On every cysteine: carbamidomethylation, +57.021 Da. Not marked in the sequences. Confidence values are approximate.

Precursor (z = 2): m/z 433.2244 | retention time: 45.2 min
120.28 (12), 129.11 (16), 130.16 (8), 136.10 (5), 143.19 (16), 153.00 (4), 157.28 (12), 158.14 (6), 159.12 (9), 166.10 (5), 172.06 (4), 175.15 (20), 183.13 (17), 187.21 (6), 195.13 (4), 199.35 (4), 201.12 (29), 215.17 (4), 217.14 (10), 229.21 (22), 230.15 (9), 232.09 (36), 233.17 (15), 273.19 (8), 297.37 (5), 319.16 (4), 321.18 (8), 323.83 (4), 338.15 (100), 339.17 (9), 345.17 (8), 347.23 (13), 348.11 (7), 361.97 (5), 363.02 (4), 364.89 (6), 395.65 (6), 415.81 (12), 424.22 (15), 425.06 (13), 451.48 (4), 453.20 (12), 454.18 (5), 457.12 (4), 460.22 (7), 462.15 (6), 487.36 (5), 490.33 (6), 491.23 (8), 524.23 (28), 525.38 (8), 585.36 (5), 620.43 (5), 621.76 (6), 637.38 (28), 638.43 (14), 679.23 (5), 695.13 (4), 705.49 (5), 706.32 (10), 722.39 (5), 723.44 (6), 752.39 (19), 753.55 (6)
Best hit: LDIADYR
Estimated probability: 99%
Other candidates: none in contention
Chemical formula: C38H60N10O13
Monoisotopic mass: 864.4341 Da
Share of listed intensity explained: 45%
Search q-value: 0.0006
Source protein: Branched-chain-amino-acid aminotransferase (ilvE, A0A1P8QTZ3)
Protein positions: 141-147
Organism: Methylorubrum extorquens
Measured neutral mass: 864.434 Da
Peak assignments:
120.28 12 ?
129.11 16 ?
130.16 8 ?
136.10 5 imm Y
143.19 16 ?
153.00 4 ?
157.28 12 ?
158.14 6 ?
159.12 9 ?
166.10 5 ?
172.06 4 ?
175.15 20 y1
183.13 17 ?
187.21 6 ?
195.13 4 ?
199.35 4 ?
201.12 29 a2
215.17 4 ?
217.14 10 ?
229.21 22 b2
230.15 9 ?
232.09 36 ?
233.17 15 ?
273.19 8 ?
297.37 5 ?
319.16 4 y5^2
321.18 8 y2-NH3
323.83 4 ?
338.15 100 y2
339.17 9 ?
345.17 8 ?
347.23 13 ?
348.11 7 ?
361.97 5 ?
363.02 4 ?
364.89 6 ?
395.65 6 ?
415.81 12 ?
424.22 15 precursor-H2O^2
425.06 13 ?
451.48 4 ?
453.20 12 y3
454.18 5 y3 isotope
457.12 4 ?
460.22 7 ?
462.15 6 ?
487.36 5 ?
490.33 6 ?
491.23 8 ?
524.23 28 y4
525.38 8 y4 isotope
585.36 5 ?
620.43 5 ?
621.76 6 ?
637.38 28 y5
638.43 14 y5 isotope
679.23 5 ?
695.13 4 ?
705.49 5 ?
706.32 10 ?
722.39 5 ?
723.44 6 ?
752.39 19 y6
753.55 6 y6 isotope

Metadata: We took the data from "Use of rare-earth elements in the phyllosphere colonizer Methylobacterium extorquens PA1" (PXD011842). Material from Methylorubrum extorquens PA1 was analysed. Sample details: strain: PA1; material: bacterial cells; setting: in planta (Arabidopsis thaliana phyllosphere). The peptides come from proteins digested with trypsin. Mass spectrometer Orbitrap Fusion, fragmentation HCD. The fragment scans are low resolution (about ±0.5 m/z).